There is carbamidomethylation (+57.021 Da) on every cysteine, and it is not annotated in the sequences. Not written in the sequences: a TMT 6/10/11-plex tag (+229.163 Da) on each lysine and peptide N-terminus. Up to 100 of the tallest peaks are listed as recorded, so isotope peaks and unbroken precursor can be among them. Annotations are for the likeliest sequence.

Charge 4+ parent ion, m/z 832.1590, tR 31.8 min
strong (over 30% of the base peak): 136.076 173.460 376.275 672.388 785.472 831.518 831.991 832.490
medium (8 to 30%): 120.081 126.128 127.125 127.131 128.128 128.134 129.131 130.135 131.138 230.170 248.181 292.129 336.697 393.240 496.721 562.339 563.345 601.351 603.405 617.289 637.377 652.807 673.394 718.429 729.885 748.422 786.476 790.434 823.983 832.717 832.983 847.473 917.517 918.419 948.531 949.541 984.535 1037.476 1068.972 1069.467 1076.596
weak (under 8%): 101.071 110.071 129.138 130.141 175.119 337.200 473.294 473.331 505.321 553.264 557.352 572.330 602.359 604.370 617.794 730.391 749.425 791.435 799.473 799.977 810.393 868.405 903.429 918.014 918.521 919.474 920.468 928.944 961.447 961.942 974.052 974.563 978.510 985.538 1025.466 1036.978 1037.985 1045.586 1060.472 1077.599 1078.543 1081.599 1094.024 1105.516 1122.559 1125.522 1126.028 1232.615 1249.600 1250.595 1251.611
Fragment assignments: 376.275 (y1); 603.405 (y4); 718.429 (y5); 847.473 (y6); 984.535 (y7); 1232.615 (y9); 810.393 (y12 2+); 903.429 (y14 2+); 1025.466 (y16 2+); 1068.972 (y17 2+); 1125.522 (y18 2+); 473.294 (b3); 601.351 (b4); 672.388 (b5); 785.472 (b6); 948.531 (b7); 1076.596 (b8); 1036.978 (y17-CH4SO 2+); 1060.472 (y17-NH3 2+); 101.071 (imm(Q)); 110.071 (imm(H)); 136.076 (imm(Y)); 230.170 (tag ion); 126.128 (tag reporter); 127.125 (tag reporter); 127.131 (tag reporter); 128.128 (tag reporter); 128.134 (tag reporter); 129.131 (tag reporter); 129.138 (tag reporter); 130.135 (tag reporter); 130.141 (tag reporter); 131.138 (tag reporter); 602.359 (b4 iso1); 673.394 (b5 iso1); 786.476 (b6 iso1); 949.541 (b7 iso1); 985.538 (y7 iso1); 1037.476 (y17-CH4SO 2+ iso1); 1037.985 (y17-CH4SO 2+ iso2); 1069.467 (y17 2+ iso1); 1077.599 (b8 iso1); 1126.028 (y18 2+ iso1)
Top hit: ATAQALYQLSEDADNCITM[Oxidation]HEN[Deamidated]GAVK (prob. 0.99)
Mods: oxidation on M19 and deamidation on N22 | Elemental formula: C134[13C]8H227N35[15N]2O50S2 | Monoisotopic mass: 3324.6008 Da | Share of listed intensity explained: 44% | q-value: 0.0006 | From protein: Outer dynein arm-docking complex subunit 2 (ODAD2, Q5T2S8) | Residues: 982-1007 | Organism: Homo sapiens | Precursor neutral mass: 3324.607 Da | Order not shown by the fragments: A1-A3, E11-D12, A13-D14, N15-I17, T18-M19, G23-V25

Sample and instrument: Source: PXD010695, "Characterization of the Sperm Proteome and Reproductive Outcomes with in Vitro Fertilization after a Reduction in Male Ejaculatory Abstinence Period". Source organism: Homo sapiens. The sample: material: sperm from semen; clinical group: normal. Enzyme used for proteolysis: trypsin. How were the spectra acquired? On Orbitrap Fusion, using HCD.